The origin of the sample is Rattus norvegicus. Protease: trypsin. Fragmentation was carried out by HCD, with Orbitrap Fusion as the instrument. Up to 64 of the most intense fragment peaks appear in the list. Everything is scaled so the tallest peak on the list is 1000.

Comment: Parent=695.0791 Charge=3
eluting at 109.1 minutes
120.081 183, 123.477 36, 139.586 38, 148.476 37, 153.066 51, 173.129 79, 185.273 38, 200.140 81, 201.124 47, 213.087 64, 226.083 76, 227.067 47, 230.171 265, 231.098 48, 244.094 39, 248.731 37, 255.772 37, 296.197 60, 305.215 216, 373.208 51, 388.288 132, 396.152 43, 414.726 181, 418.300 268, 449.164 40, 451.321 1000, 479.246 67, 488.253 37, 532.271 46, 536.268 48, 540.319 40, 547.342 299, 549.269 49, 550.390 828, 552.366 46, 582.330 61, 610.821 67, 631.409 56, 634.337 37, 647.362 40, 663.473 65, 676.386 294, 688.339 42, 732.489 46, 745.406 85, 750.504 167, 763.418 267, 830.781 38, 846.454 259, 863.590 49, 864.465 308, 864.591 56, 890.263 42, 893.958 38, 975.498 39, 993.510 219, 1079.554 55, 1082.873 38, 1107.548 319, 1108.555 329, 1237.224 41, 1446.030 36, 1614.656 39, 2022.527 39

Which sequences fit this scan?
[TMTpro]-LEESTENILSIVK[TMTpro]
Conf.: confident, 99%

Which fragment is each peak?
y1 (451.32) | y2 (550.39) | b7 isotope (1108.56) | b7 (1107.55) | b5 (864.47) | b2 (547.34) | b3 (676.39) | b1 (418.30) | b4 (763.42) | b5-H2O (846.45) | b6 (993.51) | intact tag (305.22) | y4 (750.50) | b4-H2O (745.41) | int. LS-CO (173.13) | int. EN-H2O (226.08) | y3 (663.47) | int. TE-H2O (213.09) | a7 (1079.55) | y5 (863.59) | int. TE (231.10) | int. LS (201.12) | y4-H2O (732.49) | b6-H2O (975.50) | int. EN (244.09)

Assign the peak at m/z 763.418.
m/z 763.418 is labelled b4, which refers to the first 4 residues (LEES), charge 1+.